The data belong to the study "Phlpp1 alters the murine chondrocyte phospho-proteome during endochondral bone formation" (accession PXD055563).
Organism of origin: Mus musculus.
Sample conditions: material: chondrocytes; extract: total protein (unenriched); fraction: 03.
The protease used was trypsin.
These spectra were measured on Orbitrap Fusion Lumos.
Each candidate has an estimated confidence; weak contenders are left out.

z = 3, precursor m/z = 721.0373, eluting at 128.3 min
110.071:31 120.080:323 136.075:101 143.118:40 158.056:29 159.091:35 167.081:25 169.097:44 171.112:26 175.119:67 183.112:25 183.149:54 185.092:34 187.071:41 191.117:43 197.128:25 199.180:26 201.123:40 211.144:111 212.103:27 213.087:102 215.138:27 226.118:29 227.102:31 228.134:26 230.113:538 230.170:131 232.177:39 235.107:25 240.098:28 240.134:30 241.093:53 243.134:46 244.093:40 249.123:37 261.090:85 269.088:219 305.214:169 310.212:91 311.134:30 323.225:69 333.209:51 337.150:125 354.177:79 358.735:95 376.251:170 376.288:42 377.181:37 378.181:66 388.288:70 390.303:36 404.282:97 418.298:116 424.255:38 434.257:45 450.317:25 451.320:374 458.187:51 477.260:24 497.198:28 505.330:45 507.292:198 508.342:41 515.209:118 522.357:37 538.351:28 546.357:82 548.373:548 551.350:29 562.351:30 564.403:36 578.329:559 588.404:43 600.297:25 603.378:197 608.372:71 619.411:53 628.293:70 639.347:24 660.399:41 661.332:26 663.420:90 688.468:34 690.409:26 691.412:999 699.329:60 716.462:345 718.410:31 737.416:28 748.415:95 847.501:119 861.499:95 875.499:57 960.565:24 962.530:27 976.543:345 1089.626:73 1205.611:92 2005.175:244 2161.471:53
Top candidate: [TMTpro]-AMALPSSGEGLAFFTFPN
Conf.: very strong, 99%
Other contenders: none
Modifications: a TMTpro tag on the N-terminus | Precursor error: +0.7 ppm | Share of listed intensity explained: 38% | Bond coverage: 9 of 17 | Protein: Heme oxygenase 1 (Hmox1, P14901) | Taxon: Mus musculus | Residues the ladder does not order: P5-S6, G8-G10, L11-T15, P17-N18
Annotated peaks:
imm. F: 120.080
y(2)-H2O: 212.103
y(2)-NH3: 213.087
y(2): 230.113
internal GEG: 244.093
intact tag: 305.214
b(1): 376.251
y(3): 377.181
internal PSSGE: 458.187
b(2): 507.292
internal PSSGEG: 515.209
b(3): 578.329
a(4): 663.420
b(4): 691.412
a(6): 847.501
b(6): 875.499
b(7): 962.530
b(10): 1205.611